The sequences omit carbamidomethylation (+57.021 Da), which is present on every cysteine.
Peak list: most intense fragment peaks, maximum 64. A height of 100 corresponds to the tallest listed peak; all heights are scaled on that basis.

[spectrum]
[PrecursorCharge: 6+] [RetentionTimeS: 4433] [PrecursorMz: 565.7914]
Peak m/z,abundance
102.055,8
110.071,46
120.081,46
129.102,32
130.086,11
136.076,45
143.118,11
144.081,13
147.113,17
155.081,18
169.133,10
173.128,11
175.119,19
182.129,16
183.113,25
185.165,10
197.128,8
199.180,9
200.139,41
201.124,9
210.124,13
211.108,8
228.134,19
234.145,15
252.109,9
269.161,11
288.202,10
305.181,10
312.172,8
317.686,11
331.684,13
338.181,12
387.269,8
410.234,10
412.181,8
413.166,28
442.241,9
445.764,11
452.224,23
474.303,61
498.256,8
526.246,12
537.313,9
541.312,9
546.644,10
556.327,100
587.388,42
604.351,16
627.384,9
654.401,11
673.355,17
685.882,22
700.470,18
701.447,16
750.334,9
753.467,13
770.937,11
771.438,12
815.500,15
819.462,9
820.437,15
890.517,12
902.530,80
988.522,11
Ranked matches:
- TVHNIPVTSNKDDDESPGLYGFLHVIVHSAK	very strong, 99%
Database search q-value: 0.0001
Protein match: Active breakpoint cluster region-related protein (ABR, Q12979)
Neutral mass: 3388.705 Da
What each peak is: 102.055 = imm(E) | 110.071 = imm(H) | 120.081 = imm(F) | 129.102 = y(1)-H2O+ | 130.086 = y(1)-NH3+ | 136.076 = imm(Y) | 147.113 = y(1)+ | 173.128 = a(2)+ | 183.113 = b(2)-H2O+ | 200.139 = y(2)-H2O+ | 201.124 = b(2)+ | 305.181 = y(3)+ | 331.684 = b(6)++ | 338.181 = b(3)+ | 442.241 = y(4)+ | 445.764 = y(8)++ | 452.224 = b(4)+ | 541.312 = y(5)+ | 546.644 = y(15)+++ | 604.351 = y(11)++ | 685.882 = y(12)++ | 753.467 = y(7)+ | 770.937 = y(14)++ | 771.438 = y(14)++ 13C | 819.462 = y(15)++ | 890.517 = y(8)+
Probable second peptide in the scan: QVSDLISVLR [z=2] - 175.119 = y(1)+ | 228.134 = b(2)+ | 288.202 = y(2)+ | 387.269 = y(3)+ | 474.303 = y(4)+ | 587.388 = y(5)+ | 700.470 = y(6)+ | 815.500 = y(7)+ | 902.530 = y(8)+

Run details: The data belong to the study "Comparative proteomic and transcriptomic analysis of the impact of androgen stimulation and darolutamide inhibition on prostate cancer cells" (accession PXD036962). The sample material stems from Homo sapiens. Sample details: strain: VCaP; material: prostate cancer cell line. For digestion, trypsin was used. Fragmentation by HCD; spectra measured on Q Exactive Plus.